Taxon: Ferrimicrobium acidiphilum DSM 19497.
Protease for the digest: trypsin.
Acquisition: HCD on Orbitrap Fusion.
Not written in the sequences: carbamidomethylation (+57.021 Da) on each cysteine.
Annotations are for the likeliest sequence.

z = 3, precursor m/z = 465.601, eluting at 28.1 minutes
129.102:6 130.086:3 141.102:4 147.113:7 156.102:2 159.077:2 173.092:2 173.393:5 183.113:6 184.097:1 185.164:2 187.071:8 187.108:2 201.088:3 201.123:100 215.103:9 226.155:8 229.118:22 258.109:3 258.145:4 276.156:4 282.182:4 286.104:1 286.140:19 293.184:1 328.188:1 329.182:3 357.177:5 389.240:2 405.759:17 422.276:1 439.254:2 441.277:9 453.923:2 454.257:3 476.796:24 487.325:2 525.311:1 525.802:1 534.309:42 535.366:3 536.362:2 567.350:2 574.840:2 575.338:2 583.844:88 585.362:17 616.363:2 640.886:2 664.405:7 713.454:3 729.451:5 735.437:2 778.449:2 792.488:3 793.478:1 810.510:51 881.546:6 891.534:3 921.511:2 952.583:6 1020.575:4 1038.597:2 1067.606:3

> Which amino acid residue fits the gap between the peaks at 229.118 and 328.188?
A residue mass of 99.068, that of valine (V), matches the observed gap of 99.070.

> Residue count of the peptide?
The peptide is 13 residues long.

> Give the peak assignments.
y1 147.11
y2 276.16
y3 389.24
y5 585.36
y5^2+ 293.18
y6 713.45
y7 810.51
y7^2+ 405.76
y8 881.55
y8^2+ 441.28
y9 952.58
y9^2+ 476.80
y10 1067.61
y10^2+ 534.31
y11^2+ 583.84
b2 229.12
b3 328.19
y1-H2O 129.10
y1-NH3 130.09
y2-H2O 258.15
y5-H2O 567.35
y7-NH3 793.48
y11-H2O^2+ 574.84
a2 201.12
int. DA-CO 159.08
int. DA 187.07
int. VD-CO 187.11
int. VD 215.10
int. PK 226.16
int. DAA 258.11
int. VDA 286.14
int. VDAA 357.18
int. PKPV 422.28
int. PVLE 439.25
int. PKPVLE 664.41
y11-H2O^2+ 13C 575.34

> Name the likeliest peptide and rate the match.
DLVDAAPKPVLEK
Estimated confidence: 99%

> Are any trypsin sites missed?
None.